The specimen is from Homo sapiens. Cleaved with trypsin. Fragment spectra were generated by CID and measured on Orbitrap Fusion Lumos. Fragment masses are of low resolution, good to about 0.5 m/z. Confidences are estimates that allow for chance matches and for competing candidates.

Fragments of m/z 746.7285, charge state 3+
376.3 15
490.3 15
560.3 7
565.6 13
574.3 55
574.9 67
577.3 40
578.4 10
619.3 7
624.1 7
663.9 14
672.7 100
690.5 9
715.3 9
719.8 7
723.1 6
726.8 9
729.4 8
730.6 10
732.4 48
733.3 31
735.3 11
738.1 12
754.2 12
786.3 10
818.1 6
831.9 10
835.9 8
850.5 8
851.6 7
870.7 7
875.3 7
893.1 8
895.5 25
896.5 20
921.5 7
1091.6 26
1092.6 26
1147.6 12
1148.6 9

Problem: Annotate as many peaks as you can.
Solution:
376.3,y1
490.3,y2
560.3,y3-NH3
574.3,y8(2+)
577.3,y3
578.4,y3 13C
624.1,y9(2+)
672.7,y10(2+)
690.5,y4
715.3,b6-NH3
732.4,b6
754.2,y11(2+)
831.9,b14(2+)
835.9,y12(2+)
850.5,y5
895.5,b7
921.5,y6
1091.6,b9
1147.6,y8
1148.6,y8 13C

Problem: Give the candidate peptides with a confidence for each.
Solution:
- IIDINYYPVPEAC(cam)LSNK(tmt): very strong, 99%